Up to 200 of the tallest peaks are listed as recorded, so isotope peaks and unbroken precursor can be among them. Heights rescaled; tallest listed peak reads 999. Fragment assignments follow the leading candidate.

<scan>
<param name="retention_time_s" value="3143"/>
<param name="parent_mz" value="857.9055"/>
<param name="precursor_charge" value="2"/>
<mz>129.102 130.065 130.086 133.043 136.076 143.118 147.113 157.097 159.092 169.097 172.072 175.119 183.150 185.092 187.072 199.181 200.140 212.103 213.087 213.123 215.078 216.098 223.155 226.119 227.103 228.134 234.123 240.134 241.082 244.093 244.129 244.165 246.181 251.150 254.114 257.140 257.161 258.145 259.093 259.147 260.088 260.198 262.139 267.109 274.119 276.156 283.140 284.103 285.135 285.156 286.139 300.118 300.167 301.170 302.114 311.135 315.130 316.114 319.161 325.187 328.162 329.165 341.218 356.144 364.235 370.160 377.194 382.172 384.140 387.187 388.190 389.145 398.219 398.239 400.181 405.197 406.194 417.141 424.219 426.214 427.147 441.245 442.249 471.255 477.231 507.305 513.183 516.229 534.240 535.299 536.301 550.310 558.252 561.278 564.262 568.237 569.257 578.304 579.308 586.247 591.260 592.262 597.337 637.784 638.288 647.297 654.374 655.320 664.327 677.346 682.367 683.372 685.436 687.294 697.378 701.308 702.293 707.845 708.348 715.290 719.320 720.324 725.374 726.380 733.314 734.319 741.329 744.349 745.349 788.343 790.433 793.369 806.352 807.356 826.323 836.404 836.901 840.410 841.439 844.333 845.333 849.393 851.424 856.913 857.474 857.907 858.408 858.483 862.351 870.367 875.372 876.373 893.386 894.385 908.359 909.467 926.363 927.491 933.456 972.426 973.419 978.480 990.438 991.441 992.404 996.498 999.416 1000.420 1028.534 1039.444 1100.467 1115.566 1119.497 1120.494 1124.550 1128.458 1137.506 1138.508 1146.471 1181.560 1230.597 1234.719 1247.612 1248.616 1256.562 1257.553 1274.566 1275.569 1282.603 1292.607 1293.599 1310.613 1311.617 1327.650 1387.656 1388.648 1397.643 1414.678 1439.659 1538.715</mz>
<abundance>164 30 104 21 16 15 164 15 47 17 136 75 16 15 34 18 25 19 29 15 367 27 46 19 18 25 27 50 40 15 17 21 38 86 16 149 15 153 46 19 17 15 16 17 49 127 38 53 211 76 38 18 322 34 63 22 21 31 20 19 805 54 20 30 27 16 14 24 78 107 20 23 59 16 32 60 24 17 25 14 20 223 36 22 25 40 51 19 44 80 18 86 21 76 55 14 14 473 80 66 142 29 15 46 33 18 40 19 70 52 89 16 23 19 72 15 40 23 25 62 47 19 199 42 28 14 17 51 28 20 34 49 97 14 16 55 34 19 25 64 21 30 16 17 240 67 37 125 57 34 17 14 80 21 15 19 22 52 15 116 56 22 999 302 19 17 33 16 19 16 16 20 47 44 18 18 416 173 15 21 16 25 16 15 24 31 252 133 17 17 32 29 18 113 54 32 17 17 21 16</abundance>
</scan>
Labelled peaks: y1 at 147.11, y2 at 276.16, y3 at 405.20, y4 at 534.24, y5 at 591.26, y6 at 719.32, y7 at 806.35, y8 at 893.39, y9 at 990.44, y10 at 1137.51, y10^2 at 569.26, y11 at 1274.57, y11^2 at 637.78, y12 at 1387.66, b2 at 215.08, b3 at 328.16, b4 at 441.25, b5 at 578.30, b6 at 725.37, b9 at 996.50, b10 at 1124.55, b11 at 1181.56, b12 at 1310.61, b13 at 1439.66, y1-H2O at 129.10, y1-NH3 at 130.09, y2-H2O at 258.15, y3-H2O at 387.19, y4-H2O at 516.23, y6-H2O at 701.31, y6-NH3 at 702.29, y7-H2O at 788.34, y8-H2O at 875.37, y9-H2O at 972.43, y10-H2O at 1119.50, y11-H2O at 1256.56, b3-NH3 at 311.14, b4-NH3 at 424.22, b5-NH3 at 561.28, b6-NH3 at 708.35, b9-H2O at 978.48, b12-H2O at 1292.61, b12-NH3^2 at 647.30, a3 at 300.17, a5 at 550.31, a6 at 697.38, parent-NH3^2 at 849.39, parent^2 at 857.91, int(PS-CO) at 157.10, int(PS) at 185.09, int(GE) at 187.07, int(NL-CO) at 200.14, int(SQ) at 216.10, int(LH-CO) at 223.16, int(NL) at 228.13, int(EE-H2O) at 241.08, int(LH) at 251.15, int(HF-CO) at 257.14, int(EE) at 259.09, int(HF) at 285.14, int(QGE) at 315.13, int(GEE) at 316.11, int(NLL) at 341.22, int(LLH) at 364.24, int(LHF) at 398.22, int(PSSQ) at 400.18, int(PSSQGE) at 586.25, y2-H2O iso1 at 259.15, int(HF) iso1 at 286.14, a3 iso1 at 301.17, b3 iso1 at 329.17, y3-H2O iso1 at 388.19, b4 iso1 at 442.25, b5 iso1 at 579.31, y5 iso1 at 592.26, y11^2 iso1 at 638.29, y6 iso1 at 720.32, b6 iso1 at 726.38, y7 iso1 at 807.36, parent^2 iso1 at 858.41, y8-H2O iso1 at 876.37, y8 iso1 at 894.39, y9 iso1 at 991.44, y10-H2O iso1 at 1120.49, y10 iso1 at 1138.51, y11 iso1 at 1275.57, b12 iso1 at 1311.62, y12 iso1 at 1388.65
Ranking: {"(carb)-GNLLHFPSSQGEEEK": "firm"}
Theoretical neutral mass: 1713.7958 Da | Precursor error: +0.4 ppm | Bonds covered: 13 of 14

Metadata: Sampled organism(s): Homo sapiens. Recorded for this sample: clinical group: histologically normal; time: adult; material: CD4+ T cells; extract: basic reversed-phase peptide fractionation; method: basic reversed-phase fractionation, LTQ Orbitrap Elite; fraction: 07. Cleavage enzyme: trypsin. Fragmentation by HCD.